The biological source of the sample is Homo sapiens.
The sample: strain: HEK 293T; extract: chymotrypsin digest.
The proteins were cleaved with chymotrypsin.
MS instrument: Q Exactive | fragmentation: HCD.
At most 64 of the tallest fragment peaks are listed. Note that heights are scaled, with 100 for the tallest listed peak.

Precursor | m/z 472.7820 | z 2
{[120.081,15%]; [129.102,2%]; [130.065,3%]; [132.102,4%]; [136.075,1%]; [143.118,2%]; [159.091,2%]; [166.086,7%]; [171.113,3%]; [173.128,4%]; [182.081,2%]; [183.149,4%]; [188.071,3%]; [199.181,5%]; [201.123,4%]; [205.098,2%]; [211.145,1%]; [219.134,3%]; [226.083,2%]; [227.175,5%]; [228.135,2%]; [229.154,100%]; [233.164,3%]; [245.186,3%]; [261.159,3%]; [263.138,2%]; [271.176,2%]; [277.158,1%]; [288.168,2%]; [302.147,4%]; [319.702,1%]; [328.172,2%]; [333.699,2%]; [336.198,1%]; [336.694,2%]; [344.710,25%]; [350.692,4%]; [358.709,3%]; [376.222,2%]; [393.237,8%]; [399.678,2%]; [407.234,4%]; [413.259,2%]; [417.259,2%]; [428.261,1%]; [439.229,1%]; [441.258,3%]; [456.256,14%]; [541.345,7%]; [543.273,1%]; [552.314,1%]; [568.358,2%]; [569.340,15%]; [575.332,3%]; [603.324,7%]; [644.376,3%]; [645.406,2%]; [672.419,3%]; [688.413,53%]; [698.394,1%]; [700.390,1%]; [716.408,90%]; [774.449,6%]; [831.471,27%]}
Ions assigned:
132.102 → y1 +L
229.154 → y2 +P
376.222 → y3 +F
645.406 → y5 +RL
774.449 → y6 +E
831.471 → y7 +G
171.113 → b2 +LG
456.256 → b4 +ER
569.340 → b5 +L
716.408 → b6 +F
358.709 → b6(2+)
407.234 → b7(2+) +P
211.145 → y2-18
439.229 → b4-17
552.314 → b5-17
698.394 → b6-18
143.118 → a2
428.261 → a4
541.345 → a5
688.413 → a6
233.164 → internal LF-28
261.159 → internal LF
417.259 → internal RLF
120.081 → F immonium
Call: LGERLFPL
Chance of being right: 99%
Mods: none
Molecular formula: C45H73N11O11
Precursor mass error: +0.4 ppm
Intensity explained: 73%
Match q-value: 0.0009
Termini: one end was not made by the enzyme